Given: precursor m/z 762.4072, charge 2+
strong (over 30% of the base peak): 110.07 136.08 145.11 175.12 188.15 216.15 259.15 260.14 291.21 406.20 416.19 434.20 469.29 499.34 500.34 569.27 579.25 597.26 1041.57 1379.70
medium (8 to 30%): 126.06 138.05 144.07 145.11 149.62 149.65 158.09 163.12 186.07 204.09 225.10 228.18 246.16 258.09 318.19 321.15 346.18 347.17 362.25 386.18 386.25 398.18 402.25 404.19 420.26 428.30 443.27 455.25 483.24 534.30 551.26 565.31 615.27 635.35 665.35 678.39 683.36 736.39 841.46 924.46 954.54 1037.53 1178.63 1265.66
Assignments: 175.12 = y1 +R, 565.31 = y5, 678.39 = y6 +L, 841.46 = y7 +Y, 954.54 = y8 +L, 1041.57 = y9 +S, 1178.63 = y10 +H, 1265.66 = y11 +S, 259.15 = b1 +(+144.10)-N, 346.18 = b2 +S, 483.24 = b3 +H, 683.36 = b5 +SL, 158.09 = y1-17, 321.15 = y2-17, 665.35 = b5-18, 318.19 = a2, 455.25 = a3, 110.07 = Imm-H, 136.08 = Imm-Y, 145.11 = intact tag
Proposed peptide: (+144.10)-NSHSLYLAGVYR
Assignment confidence: very high
Other possibilities: none found
Modifications: an iTRAQ 4-plex tag on the N-terminus
Chemical formula: C66[13C]3H106N19[15N]O19
Calculated monoisotopic mass: 1522.8014 Da
Explained intensity: 32%
Bond coverage: 8 of 11
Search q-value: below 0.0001
Observed mass: 1522.800 Da

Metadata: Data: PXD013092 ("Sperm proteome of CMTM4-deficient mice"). organism=Mus musculus. Recorded for this sample: material: sperm; itraq mix: Cmtm4 knockout and wild type. The peptides come from proteins digested with trypsin. Spectrometer: Q Exactive.